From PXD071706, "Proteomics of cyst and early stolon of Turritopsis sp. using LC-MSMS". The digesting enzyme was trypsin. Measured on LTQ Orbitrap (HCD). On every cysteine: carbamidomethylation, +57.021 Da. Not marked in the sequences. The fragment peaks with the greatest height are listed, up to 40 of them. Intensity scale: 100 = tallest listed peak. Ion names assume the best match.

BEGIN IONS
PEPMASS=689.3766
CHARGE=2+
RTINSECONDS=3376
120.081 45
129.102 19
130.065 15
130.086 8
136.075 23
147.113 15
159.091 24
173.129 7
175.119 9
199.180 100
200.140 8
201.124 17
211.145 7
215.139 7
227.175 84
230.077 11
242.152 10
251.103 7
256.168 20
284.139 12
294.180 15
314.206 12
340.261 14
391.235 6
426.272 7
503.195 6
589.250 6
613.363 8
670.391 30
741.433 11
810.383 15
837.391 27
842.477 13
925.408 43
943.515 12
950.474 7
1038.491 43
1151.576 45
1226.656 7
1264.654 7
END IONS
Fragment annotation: [(147.113, "y1"), (294.180, "y2"), (810.383, "y6"), (925.408, "y7"), (1038.491, "y8"), (1151.576, "y9"), (1264.654, "y10"), (227.175, "b2"), (340.261, "b3"), (129.102, "y1-H2O"), (130.086, "y1-NH3"), (199.180, "a2"), (503.195, "int. LDCN"), (120.081, "imm F")]
Peptide call: ILLLDCNLEFK (confidence 0.99)
Modifications: only the fixed ones; Molecular formula: C63H104N14O18S; Theoretical neutral mass: 1376.7374 Da; Share of listed intensity explained: 59%; Bond coverage: 7 of 10; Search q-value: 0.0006; Measured neutral mass: 1376.739 Da; Order taken from the database: C6-E9